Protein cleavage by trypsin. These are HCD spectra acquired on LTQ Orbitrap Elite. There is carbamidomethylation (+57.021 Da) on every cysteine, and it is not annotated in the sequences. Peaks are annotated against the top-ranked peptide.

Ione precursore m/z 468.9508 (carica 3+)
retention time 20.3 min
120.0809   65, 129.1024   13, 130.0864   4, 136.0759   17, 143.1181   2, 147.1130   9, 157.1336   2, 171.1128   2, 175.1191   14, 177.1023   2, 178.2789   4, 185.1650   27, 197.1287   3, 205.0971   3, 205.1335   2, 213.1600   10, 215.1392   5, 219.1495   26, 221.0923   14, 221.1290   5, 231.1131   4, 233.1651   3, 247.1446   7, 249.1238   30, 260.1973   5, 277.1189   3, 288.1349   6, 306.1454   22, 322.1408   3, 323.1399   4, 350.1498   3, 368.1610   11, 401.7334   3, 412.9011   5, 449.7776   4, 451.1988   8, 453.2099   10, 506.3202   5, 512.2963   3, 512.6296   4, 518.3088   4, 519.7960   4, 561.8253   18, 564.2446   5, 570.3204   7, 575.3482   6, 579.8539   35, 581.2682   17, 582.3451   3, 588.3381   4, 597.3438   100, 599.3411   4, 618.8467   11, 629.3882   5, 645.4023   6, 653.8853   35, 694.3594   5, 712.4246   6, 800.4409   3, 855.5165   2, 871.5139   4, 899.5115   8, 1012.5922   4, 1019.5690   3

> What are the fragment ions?
147.1130 y1, 260.1973 y2, 449.7776 y9++, 506.3202 y10++, 579.8539 y11++, 629.3882 y12++, 247.1446 b2, 129.1024 y1-H2O, 130.0864 y1-NH3, 219.1495 a2, 120.0809 imm F

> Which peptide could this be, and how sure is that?
FVFLARPTGGVLK (0.99)

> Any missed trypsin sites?
Zero.

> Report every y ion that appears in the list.
y1, y2, y9, y10, y11 and y12.

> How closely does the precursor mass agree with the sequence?
Theory gives m/z 468.9502; the error is then +1.2 ppm.

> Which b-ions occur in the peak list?
b2.